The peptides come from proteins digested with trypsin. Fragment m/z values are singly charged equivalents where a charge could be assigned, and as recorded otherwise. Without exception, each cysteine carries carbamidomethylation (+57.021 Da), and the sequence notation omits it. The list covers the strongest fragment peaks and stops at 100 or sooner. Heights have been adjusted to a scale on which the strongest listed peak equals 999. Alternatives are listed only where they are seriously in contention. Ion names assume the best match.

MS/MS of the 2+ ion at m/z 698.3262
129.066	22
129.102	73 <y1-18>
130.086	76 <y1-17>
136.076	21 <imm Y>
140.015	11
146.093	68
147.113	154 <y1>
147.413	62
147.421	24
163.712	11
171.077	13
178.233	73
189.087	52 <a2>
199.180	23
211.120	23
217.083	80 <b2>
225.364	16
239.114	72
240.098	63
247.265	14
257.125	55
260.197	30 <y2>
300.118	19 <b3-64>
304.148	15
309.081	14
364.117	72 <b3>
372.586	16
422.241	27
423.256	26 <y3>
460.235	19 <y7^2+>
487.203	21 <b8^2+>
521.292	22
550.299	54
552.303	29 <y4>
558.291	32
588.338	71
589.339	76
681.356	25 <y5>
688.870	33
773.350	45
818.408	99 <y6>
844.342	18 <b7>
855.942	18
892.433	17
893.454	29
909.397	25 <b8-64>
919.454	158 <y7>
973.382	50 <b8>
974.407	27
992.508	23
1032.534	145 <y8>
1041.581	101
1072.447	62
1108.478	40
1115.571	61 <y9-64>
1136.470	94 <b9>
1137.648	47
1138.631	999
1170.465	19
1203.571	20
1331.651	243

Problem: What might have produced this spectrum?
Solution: SEM[Oxidation]LTHEEYLK (0.99)

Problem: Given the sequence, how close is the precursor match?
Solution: That is an error of -0.7 ppm, since the calculated m/z is 698.3267.

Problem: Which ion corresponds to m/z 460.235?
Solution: That peak, m/z 460.235, is y7^2+: the last 7 residues (THEEYLK), charge 2+.